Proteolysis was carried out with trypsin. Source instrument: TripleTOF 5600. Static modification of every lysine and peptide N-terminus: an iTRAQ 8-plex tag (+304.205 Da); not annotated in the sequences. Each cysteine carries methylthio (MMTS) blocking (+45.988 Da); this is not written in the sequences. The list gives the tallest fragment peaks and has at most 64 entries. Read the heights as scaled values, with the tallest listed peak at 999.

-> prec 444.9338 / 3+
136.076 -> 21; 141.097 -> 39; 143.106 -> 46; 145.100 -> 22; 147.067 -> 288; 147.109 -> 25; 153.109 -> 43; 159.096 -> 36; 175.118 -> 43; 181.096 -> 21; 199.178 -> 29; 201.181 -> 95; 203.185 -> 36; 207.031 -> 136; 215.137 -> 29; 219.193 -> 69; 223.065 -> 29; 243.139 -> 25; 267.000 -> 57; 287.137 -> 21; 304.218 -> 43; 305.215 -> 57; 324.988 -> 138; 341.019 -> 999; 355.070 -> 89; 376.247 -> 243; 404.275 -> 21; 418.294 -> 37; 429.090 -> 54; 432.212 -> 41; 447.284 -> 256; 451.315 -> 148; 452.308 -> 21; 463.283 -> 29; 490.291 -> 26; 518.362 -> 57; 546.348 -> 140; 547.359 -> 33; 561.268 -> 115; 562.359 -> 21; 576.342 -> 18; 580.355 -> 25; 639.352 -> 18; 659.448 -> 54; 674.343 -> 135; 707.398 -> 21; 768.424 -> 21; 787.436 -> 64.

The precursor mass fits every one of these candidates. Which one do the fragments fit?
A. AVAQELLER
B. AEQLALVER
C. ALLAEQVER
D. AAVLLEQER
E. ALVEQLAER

Candidate D, AAVLLEQER.

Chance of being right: 99%
Marked peaks:
175.118	y1
287.137	y2-NH3
376.247	b1
432.212	y3
447.284	b2
518.362	a3
546.348	b3
561.268	y4
659.448	b4
674.343	y5
787.436	y6